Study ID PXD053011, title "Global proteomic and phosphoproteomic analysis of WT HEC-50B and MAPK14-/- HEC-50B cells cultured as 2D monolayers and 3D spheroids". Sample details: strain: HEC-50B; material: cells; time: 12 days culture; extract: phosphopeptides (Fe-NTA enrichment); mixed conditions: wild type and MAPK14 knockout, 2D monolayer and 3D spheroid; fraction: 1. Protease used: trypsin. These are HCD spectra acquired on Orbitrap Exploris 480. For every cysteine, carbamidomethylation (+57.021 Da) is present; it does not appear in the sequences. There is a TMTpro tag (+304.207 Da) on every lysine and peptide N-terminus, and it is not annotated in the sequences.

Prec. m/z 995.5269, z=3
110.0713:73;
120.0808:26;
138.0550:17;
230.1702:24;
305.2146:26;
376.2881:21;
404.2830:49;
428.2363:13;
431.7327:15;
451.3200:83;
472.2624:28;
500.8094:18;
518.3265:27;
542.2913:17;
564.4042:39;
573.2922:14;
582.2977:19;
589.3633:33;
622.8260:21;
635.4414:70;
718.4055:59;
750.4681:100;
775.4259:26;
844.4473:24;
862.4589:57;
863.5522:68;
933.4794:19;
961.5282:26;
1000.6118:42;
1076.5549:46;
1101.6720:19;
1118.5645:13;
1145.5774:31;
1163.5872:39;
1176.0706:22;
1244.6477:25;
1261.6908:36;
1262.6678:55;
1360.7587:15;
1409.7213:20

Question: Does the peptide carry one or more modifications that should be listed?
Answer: None.

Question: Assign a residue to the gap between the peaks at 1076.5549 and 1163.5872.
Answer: Observed difference: 87.0323. Matching residue: serine (S). Residue mass: 87.0320.

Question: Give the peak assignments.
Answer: y4+ at 750.4681, y1+ at 451.3200, H immonium at 110.0713, y3+ at 635.4414, y5+ at 863.5522, b4+ at 718.4055, b6+ at 862.4589, b1+ at 404.2830, b8+ at 1076.5549, y6+ at 1000.6118, b9+ at 1163.5872, y2+ at 564.4042, y8+ at 1261.6908, b3+ at 589.3633, b9-H2O+ at 1145.5774, b2+ at 518.3265, F immonium at 120.0808, b7+ at 961.5282, intact tag at 305.2146, b5+ at 775.4259, b10-H2O+ at 1244.6477, b6-H2O+ at 844.4473, a1+ at 376.2881, b11+ at 1409.7213, y6++ at 500.8094, y9+ at 1360.7587

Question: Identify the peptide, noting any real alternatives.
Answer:
  VNAEGSVDSVFSQVCTHLDALK 99%